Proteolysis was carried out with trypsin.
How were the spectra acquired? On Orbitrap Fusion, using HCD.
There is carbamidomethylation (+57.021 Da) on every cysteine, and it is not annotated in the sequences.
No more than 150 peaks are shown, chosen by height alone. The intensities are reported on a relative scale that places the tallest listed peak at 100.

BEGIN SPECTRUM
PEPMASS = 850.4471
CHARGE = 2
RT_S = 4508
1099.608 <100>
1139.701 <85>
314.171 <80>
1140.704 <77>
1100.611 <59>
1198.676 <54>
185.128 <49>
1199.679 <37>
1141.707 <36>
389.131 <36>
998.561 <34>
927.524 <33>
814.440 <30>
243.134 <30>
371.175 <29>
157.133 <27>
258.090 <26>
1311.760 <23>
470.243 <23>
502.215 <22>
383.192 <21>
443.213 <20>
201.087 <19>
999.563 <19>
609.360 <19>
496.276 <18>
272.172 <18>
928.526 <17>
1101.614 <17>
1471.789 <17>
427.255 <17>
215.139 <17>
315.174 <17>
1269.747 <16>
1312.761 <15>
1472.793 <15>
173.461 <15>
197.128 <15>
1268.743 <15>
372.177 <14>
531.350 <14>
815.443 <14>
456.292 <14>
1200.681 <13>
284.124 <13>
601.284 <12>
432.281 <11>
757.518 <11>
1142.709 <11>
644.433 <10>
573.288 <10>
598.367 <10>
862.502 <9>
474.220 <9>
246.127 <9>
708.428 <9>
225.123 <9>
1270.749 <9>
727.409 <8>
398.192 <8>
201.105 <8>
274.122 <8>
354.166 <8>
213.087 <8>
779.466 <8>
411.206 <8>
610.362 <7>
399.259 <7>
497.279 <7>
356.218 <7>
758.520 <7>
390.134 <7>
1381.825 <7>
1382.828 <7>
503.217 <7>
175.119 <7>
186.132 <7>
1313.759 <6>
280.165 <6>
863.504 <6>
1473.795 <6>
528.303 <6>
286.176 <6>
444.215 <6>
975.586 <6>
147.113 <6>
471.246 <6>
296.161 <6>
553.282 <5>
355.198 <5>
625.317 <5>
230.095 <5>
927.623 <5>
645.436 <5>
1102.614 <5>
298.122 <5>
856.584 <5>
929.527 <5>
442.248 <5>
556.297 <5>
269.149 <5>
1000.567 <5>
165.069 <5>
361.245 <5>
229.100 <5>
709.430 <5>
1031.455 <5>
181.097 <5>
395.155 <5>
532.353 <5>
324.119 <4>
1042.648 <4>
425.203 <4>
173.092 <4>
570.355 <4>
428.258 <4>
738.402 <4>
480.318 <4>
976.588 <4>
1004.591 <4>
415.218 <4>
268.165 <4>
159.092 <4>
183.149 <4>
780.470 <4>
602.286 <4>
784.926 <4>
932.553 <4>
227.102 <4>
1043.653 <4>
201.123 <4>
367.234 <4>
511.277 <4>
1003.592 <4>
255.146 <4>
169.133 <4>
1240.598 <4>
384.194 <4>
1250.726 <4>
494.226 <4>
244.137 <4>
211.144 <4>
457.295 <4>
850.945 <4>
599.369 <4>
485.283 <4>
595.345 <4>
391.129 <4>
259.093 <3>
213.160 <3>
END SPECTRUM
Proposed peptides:
* MPCLVTALSELNVPR (confidence 99%)
Mods: only the fixed ones
Monoisotopic mass: 1698.8797 Da
Precursor error: -0.0 ppm
Explained intensity: 41%
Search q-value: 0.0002
Measured neutral mass: 1698.880 Da
Order not shown by the fragments: N12-V13
Peak assignments: 175.119 -> y1; 201.105 -> a2; 229.100 -> b2; 255.146 -> y2-NH3; 268.165 -> int(TAL-H2O); 272.172 -> y2; 286.176 -> int(TAL); 371.175 -> int(PCL); 372.177 -> int(PCL) isotope; 389.131 -> b3; 390.134 -> b3 isotope; 470.243 -> int(PCLV); 471.246 -> int(PCLV) isotope; 474.220 -> a4; 485.283 -> y4; 502.215 -> b4; 503.217 -> b4 isotope; 573.288 -> a5; 598.367 -> y5; 599.369 -> y5 isotope; 601.284 -> b5; 602.286 -> b5 isotope; 727.409 -> y6; 784.926 -> y14^2+; 814.440 -> y7; 815.443 -> y7 isotope; 927.524 -> y8; 928.526 -> y8 isotope; 929.527 -> y8 2nd isotope; 998.561 -> y9; 999.563 -> y9 isotope; 1000.567 -> y9 2nd isotope; 1099.608 -> y10; 1100.611 -> y10 isotope; 1101.614 -> y10 2nd isotope; 1102.614 -> y10 3rd isotope; 1198.676 -> y11; 1199.679 -> y11 isotope; 1200.681 -> y11 2nd isotope; 1311.760 -> y12; 1312.761 -> y12 isotope; 1313.759 -> y12 2nd isotope; 1471.789 -> y13; 1472.793 -> y13 isotope; 1473.795 -> y13 2nd isotope